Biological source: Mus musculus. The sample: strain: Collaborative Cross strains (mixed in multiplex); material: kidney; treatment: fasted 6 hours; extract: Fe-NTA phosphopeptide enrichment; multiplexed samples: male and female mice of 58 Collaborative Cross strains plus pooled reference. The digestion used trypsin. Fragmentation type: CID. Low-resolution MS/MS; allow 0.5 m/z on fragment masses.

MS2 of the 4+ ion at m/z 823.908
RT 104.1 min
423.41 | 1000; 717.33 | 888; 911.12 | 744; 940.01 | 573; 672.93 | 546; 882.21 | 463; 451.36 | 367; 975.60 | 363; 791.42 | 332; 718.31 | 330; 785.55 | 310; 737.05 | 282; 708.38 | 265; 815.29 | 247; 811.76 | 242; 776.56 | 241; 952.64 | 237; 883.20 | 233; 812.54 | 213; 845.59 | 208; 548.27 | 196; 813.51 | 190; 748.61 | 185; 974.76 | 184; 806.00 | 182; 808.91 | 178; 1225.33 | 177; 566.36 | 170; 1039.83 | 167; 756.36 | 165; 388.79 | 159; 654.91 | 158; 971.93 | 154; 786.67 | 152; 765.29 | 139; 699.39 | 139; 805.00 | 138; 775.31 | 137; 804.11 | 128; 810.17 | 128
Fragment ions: y1 (451.36) | y2 (566.36) | y4 (776.56) | y4^2 (388.79) | y13^2 (882.21) | y14^2 (911.12) | y17^2 (1039.83) | b4 (717.33) | b10^2 (672.93) | b12^2 (737.05) | b13^2 (765.29) | b17^2 (971.93) | y2-18 (548.27) | y5-98 (845.59) | y5-98^2 (423.41) | b4-18 (699.39) | b14-18^2 (805.00) | b4 M+1 (718.31)
Rank 1: [+304.2071]-EGLLPASDQEAGGPSDIFSSSS[+79.9663]PLDK[+304.2071]
Confidence: tentative
Also possible: [+304.2071]-EGLLPASDQEAGGPSDIFS[+79.9663]SSSPLDK[+304.2071], speculative; [+304.2071]-EGLLPASDQEAGGPSDIFSS[+79.9663]SSPLDK[+304.2071], speculative; [+304.2071]-EGLLPASDQEAGGPSDIFSSS[+79.9663]SPLDK[+304.2071], speculative
These differ only in where the modification sits.
Protein: WASH complex subunit 2 (Washc2, Q6PGL7)